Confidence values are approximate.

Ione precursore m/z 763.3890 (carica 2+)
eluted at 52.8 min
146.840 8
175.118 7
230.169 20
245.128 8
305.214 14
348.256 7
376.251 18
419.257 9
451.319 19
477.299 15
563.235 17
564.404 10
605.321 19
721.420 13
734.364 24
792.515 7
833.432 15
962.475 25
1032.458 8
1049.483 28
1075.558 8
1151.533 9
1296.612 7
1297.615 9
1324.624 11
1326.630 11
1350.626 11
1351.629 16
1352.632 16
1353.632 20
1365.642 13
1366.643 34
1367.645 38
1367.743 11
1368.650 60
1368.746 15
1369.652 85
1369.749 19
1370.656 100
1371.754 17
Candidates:
1) [TMTpro]-ATPFIEC[Carbamidomethyl]NGGR (prob. 90%)
PTMs: a TMTpro tag on the N-terminus and carbamidomethylation on C7; Formula: C59[13C]7H105N17[15N]2O20S; Mass error: -3.0 ppm; Intensity explained: 16%; Backbone bonds with an ion: 5 of 10; Organism: Homo sapiens; Observed mass: 1524.763 Da
Labelled peaks: 175.118 y1; 563.235 y5; 1049.483 y9; 376.251 b1; 477.299 b2; 721.420 b4; 1032.458 y9-NH3; 348.256 a1; 305.214 cleaved tag

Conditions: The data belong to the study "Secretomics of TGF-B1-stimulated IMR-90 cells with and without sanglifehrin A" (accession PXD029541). The sample was taken from Homo sapiens. Sample conditions: strain: IMR-90; material: lung fibroblast culture supernatant (secretome); method: TMT multiplexed, Orbitrap Fusion Lumos; extract: tryptic peptides. Protease for the digest: trypsin.